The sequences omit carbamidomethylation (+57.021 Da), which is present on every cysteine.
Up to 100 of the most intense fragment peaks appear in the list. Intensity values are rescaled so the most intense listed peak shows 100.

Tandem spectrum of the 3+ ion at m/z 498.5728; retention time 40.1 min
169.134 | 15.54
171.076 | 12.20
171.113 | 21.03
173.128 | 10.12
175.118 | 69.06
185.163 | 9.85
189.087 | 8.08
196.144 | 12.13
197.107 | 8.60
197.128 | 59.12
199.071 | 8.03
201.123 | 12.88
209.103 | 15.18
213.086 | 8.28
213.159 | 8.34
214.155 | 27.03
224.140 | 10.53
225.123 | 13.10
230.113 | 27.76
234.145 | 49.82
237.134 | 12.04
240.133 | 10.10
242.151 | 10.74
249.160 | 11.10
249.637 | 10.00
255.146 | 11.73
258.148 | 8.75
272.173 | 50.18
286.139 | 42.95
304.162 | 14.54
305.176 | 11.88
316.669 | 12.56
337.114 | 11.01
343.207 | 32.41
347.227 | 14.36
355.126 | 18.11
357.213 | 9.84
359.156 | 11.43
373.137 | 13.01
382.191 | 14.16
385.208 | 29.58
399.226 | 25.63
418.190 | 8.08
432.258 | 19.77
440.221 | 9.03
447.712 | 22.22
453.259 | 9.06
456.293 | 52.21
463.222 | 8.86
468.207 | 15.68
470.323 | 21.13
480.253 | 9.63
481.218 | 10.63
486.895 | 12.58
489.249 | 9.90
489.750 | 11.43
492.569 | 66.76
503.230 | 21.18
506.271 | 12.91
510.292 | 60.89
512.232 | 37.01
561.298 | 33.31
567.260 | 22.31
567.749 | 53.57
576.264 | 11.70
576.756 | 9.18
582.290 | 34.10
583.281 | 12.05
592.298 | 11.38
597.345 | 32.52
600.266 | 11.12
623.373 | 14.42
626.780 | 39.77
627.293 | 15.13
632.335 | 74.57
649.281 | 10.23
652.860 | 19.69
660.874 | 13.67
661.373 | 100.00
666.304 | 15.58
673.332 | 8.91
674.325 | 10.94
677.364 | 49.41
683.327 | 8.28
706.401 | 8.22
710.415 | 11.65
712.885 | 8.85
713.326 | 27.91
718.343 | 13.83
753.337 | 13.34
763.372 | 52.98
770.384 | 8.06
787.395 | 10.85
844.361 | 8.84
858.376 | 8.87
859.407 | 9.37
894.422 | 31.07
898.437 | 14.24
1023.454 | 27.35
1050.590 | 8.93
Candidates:
1. QLTQEMMAEKER 99%
Chemical formula: C60H104N18O22S2 | Calculated monoisotopic mass: 1492.7014 Da | Error: -3.2 ppm | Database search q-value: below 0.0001
Peak labels:
632.335,y(5)
175.118,y(1)
492.569,prec-H2O³⁺
567.749,y(9)-NH3²⁺
763.372,y(6)
626.780,y(10)²⁺
512.232,y(8)²⁺
582.290,b(5)-H2O
561.298,y(4)
894.422,y(7)
713.326,b(6)-H2O
1023.454,y(8)
214.155,a(2)
567.260,y(9)-H2O²⁺
447.712,y(7)²⁺
503.230,y(8)-H2O²⁺
432.258,y(3)
304.162,y(2)
382.191,y(6)²⁺
225.123,b(2)-NH3
316.669,y(5)²⁺
583.281,b(5)-NH3
576.264,y(9)²⁺
359.156,internal-TQE
674.325,y(11)-H2O²⁺
242.151,b(2)
224.140,b(2)-H2O
844.361,b(7)-H2O
683.327,y(11)²⁺
418.190,y(10)³⁺

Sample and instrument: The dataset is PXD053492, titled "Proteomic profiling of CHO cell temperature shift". The sample comes from Cricetulus griseus. Sample details: strain: CHO-K1 (monoclonal antibody producing); material: cells; medium: SFM-II; treatment: 37 °C (no shift). Cleaved with trypsin. Instrument: Orbitrap Eclipse; fragmentation: HCD.